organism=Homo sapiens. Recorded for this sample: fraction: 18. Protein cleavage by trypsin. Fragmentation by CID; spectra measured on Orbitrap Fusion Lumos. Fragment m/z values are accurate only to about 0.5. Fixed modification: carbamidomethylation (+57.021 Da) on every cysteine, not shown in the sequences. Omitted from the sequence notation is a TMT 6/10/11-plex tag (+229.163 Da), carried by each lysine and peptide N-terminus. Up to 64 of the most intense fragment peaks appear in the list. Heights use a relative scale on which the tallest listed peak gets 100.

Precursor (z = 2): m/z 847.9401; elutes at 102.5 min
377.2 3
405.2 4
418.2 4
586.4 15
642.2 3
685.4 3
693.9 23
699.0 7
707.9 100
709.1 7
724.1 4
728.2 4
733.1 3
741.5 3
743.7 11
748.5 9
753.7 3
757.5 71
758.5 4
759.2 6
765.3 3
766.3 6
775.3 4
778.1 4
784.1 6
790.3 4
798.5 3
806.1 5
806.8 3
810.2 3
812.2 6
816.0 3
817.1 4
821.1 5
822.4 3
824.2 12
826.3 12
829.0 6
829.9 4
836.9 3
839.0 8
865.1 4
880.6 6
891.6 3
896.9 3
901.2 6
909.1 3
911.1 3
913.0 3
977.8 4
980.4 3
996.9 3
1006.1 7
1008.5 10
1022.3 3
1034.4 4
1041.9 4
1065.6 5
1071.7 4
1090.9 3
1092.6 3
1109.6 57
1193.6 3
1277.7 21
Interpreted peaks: {"418.2": "y3", "586.4": "y5", "377.2": "b1", "766.3": "b4", "880.6": "b5", "1008.5": "b6", "1109.6": "b7", "1277.7": "b9", "707.9": "b10^2+", "757.5": "b11^2+", "748.5": "b4-18", "1092.6": "b7-17", "839.0": "parent-18^2+"}
Ranking:
  FLFENQTPAHVY, 0.99
Modifications: only the fixed ones
Formula: C78[13C]4H116N17[15N]O21
Share of listed intensity explained: 56%
Bond coverage: 8 of 11
From protein: U2 snRNP-associated SURP motif-containing protein (U2SURP, O15042)
Residues: 461-472
Organism: Homo sapiens
Observed mass: 1693.866 Da